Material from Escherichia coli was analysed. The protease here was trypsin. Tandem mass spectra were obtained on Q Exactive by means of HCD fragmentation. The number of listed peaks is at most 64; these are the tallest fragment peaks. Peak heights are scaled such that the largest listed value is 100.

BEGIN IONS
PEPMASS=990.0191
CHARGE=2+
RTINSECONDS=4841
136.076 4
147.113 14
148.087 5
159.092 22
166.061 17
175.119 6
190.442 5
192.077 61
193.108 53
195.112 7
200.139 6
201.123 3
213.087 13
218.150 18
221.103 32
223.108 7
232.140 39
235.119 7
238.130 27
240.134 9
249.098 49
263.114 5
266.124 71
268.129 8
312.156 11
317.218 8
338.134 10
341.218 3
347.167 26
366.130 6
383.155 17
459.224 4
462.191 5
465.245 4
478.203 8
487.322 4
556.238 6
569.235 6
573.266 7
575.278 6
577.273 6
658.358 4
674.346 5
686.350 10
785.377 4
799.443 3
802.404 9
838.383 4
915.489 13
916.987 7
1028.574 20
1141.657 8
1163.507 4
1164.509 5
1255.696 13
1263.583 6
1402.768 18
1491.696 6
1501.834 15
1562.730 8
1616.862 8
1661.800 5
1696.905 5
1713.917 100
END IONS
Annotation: 175.119 -> y1 +R | 232.140 -> y2 +G | 347.167 -> y3 +D | 462.191 -> y4 +D | 575.278 -> y5 +L | 674.346 -> y6 +V | 802.404 -> y7 +Q | 915.489 -> y8 +L | 1028.574 -> y9 +L | 1141.657 -> y10 +I | 1255.696 -> y11 +N | 1402.768 -> y12 +F | 1501.834 -> y13 +V | 1616.862 -> y14 +D | 1713.917 -> y15 +P | 266.124 -> b2 +[Carbamidomethyl]-AH | 478.203 -> b4 +PD | 577.273 -> b5 +V | 838.383 -> b7 +FN | 785.377 -> y7-NH3 | 916.987 -> y16-H2O++ | 238.130 -> a2 | 213.087 -> internal-PD | 235.119 -> internal-HP | 312.156 -> internal-PDV | 341.218 -> internal-NIL | 459.224 -> internal-PDVF | 573.266 -> internal-PDVFN | 686.350 -> internal-PDVFNI
Possible peptides:
1. [Carbamidomethyl]-AHPDVFNILLQVLDDGR, probability 0.45
2. AH[Carbamidomethyl]PDVFNILLQVLDDGR, probability 0.30
3. another sequence or form, probability 0.25
Measured neutral mass: 1978.024 Da